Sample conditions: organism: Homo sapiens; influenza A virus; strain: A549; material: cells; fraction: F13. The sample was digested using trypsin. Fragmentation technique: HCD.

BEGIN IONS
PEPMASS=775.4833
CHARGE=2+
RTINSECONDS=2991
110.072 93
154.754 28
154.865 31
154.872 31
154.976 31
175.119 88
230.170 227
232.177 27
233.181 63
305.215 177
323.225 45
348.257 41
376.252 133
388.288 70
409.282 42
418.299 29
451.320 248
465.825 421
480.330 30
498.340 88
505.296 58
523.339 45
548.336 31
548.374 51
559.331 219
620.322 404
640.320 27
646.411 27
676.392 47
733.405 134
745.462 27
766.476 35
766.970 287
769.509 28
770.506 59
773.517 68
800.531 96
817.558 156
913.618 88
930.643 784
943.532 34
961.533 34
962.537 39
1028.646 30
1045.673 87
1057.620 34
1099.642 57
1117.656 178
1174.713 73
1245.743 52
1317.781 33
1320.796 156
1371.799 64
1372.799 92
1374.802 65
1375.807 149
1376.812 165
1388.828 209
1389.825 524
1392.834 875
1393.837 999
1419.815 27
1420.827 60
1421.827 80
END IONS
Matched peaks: 451.320 [y1], 817.558 [y4], 409.282 [y4(2+)], 930.643 [y5], 465.825 [y5(2+)], 1045.673 [y6], 523.339 [y6(2+)], 1174.713 [y7], 376.252 [b1], 505.296 [b2], 620.322 [b3], 733.405 [b4], 1099.642 [b7], 800.531 [y4-NH3], 913.618 [y5-NH3], 1028.646 [y6-NH3], 348.257 [a1], 766.476 [p-H2O(2+)], 766.970 [p-NH3(2+)], 480.330 [LPLR internal], 305.215 [intact tag]
Call: [TMTpro]-AEDLPLRK[TMTpro] - firm
Molecular formula: C57[13C]14H122N14[15N]4O19 | Calculated monoisotopic mass: 1548.9485 Da | Precursor mass error: +2.3 ppm | Source protein: Extended synaptotagmin-1 (ESYT1, Q9BSJ8) | Organism: Homo sapiens | Order taken from the database: P5-R7